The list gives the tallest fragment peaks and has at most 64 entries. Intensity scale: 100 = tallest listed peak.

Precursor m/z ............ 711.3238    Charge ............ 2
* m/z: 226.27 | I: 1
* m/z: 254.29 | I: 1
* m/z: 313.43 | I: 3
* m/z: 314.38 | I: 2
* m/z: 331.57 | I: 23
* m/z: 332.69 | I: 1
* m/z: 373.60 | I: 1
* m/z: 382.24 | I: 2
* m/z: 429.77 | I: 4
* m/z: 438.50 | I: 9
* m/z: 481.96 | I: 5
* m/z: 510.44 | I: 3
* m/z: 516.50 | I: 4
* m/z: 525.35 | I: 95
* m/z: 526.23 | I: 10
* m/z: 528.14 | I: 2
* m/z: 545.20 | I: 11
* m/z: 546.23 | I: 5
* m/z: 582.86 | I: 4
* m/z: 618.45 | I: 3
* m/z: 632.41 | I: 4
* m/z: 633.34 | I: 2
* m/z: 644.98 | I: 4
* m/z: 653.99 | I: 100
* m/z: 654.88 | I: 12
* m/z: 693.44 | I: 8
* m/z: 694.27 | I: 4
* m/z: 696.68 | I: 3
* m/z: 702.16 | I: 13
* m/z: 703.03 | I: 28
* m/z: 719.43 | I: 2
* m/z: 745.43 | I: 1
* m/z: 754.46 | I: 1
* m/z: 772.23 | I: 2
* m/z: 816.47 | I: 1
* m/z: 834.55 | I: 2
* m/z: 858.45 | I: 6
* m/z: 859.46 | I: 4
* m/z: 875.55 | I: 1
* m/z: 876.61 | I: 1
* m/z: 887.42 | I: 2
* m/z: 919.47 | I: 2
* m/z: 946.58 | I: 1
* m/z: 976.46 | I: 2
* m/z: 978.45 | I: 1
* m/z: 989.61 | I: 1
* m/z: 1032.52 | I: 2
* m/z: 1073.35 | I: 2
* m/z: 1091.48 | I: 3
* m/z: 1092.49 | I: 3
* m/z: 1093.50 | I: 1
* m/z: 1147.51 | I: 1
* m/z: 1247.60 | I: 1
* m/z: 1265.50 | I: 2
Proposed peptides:
1. DAADSSPQFGDRR, probability 99%
Calculated monoisotopic mass: 1420.6331 Da
Mass error: -0.1 ppm
Cleavages seen: 9 of 12
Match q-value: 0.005
From protein: Delta-aminolevulinic acid dehydratase (hemB, P77969)
Residues: 209-221
Protein's organism: Synechocystis sp.
Neutral mass: 1420.633 Da
Peak labels:
* m/z: 226.27 | I: 1 n/a
* m/z: 254.29 | I: 1 n/a
* m/z: 313.43 | I: 3 n/a
* m/z: 314.38 | I: 2 n/a
* m/z: 331.57 | I: 23 n/a
* m/z: 332.69 | I: 1 n/a
* m/z: 373.60 | I: 1 n/a
* m/z: 382.24 | I: 2 n/a
* m/z: 429.77 | I: 4 n/a
* m/z: 438.50 | I: 9 y7++
* m/z: 481.96 | I: 5 y8++
* m/z: 510.44 | I: 3 n/a
* m/z: 516.50 | I: 4 n/a
* m/z: 525.35 | I: 95 y9++
* m/z: 526.23 | I: 10 n/a
* m/z: 528.14 | I: 2 n/a
* m/z: 545.20 | I: 11 n/a
* m/z: 546.23 | I: 5 n/a
* m/z: 582.86 | I: 4 y10++
* m/z: 618.45 | I: 3 y11++
* m/z: 632.41 | I: 4 y5-H2O+
* m/z: 633.34 | I: 2 n/a
* m/z: 644.98 | I: 4 y12-H2O++
* m/z: 653.99 | I: 100 y12++
* m/z: 654.88 | I: 12 n/a
* m/z: 693.44 | I: 8 n/a
* m/z: 694.27 | I: 4 n/a
* m/z: 696.68 | I: 3 n/a
* m/z: 702.16 | I: 13 precursor-H2O++
* m/z: 703.03 | I: 28 n/a
* m/z: 719.43 | I: 2 n/a
* m/z: 745.43 | I: 1 n/a
* m/z: 754.46 | I: 1 n/a
* m/z: 772.23 | I: 2 n/a
* m/z: 816.47 | I: 1 n/a
* m/z: 834.55 | I: 2 n/a
* m/z: 858.45 | I: 6 y7-NH3+
* m/z: 859.46 | I: 4 y7-NH3+ iso1
* m/z: 875.55 | I: 1 n/a
* m/z: 876.61 | I: 1 n/a
* m/z: 887.42 | I: 2 n/a
* m/z: 919.47 | I: 2 b9+
* m/z: 946.58 | I: 1 n/a
* m/z: 976.46 | I: 2 b10+
* m/z: 978.45 | I: 1 n/a
* m/z: 989.61 | I: 1 n/a
* m/z: 1032.52 | I: 2 y9-NH3+
* m/z: 1073.35 | I: 2 b11-H2O+
* m/z: 1091.48 | I: 3 b11+
* m/z: 1092.49 | I: 3 b11+ iso1
* m/z: 1093.50 | I: 1 n/a
* m/z: 1147.51 | I: 1 n/a
* m/z: 1247.60 | I: 1 n/a
* m/z: 1265.50 | I: 2 n/a

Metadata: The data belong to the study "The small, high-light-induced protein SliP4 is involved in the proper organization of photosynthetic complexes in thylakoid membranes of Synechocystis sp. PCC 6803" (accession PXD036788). Organism: Synechocystis sp. PCC 6803. Digestion enzyme: trypsin. MS/MS acquired on LTQ Orbitrap Velos. MS2 resolution: low (0.5 m/z tolerance).